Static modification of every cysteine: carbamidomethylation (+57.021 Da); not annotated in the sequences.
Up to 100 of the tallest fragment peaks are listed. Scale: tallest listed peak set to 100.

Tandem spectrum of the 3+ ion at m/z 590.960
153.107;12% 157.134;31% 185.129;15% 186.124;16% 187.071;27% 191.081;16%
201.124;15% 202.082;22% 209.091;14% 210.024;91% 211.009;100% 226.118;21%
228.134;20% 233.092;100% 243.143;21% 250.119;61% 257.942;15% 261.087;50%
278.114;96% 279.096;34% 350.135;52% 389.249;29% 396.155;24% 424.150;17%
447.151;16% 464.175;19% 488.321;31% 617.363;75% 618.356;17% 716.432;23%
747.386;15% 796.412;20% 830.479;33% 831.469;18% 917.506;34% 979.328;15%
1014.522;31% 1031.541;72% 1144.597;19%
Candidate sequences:
1. YNYDALNSNVEVNKK: 0.99
Intensity explained: 60%; Cleavages seen: 8 of 14; Precursor neutral mass: 1769.858 Da; Order not shown by the fragments: Y1-N2, Y3-L6, N13-K15
Matched peaks: 389.25 is y3; 488.32 is y4; 617.36 is y5; 716.43 is y6; 830.48 is y7; 917.51 is y8; 1031.54 is y9; 747.39 is y13(2+); 278.11 is b2; 1014.52 is y9-NH3; 261.09 is b2-NH3; 424.15 is b3-NH3; 250.12 is a2; 157.13 is int AL-CO; 185.13 is int AL; 187.07 is int DA; 202.08 is int NS; 228.13 is int LN; 243.14 is int NK; 279.10 is int YD; 350.14 is int YDA; 464.18 is int NYDA

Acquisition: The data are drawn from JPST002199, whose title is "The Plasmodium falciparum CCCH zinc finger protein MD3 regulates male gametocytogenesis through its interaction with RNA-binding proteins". The study asks how the CCCH zinc finger protein MD3 controls male gametocyte development in Plasmodium falciparum. Proximity labelling (BioID) of MD3 in gametocytes, followed by mass spectrometry of the biotinylated proteins, was used to map its interaction network. Sample conditions: organism: Plasmodium falciparum. Proteins were digested with trypsin. The technique used to fragment the peptides was HCD.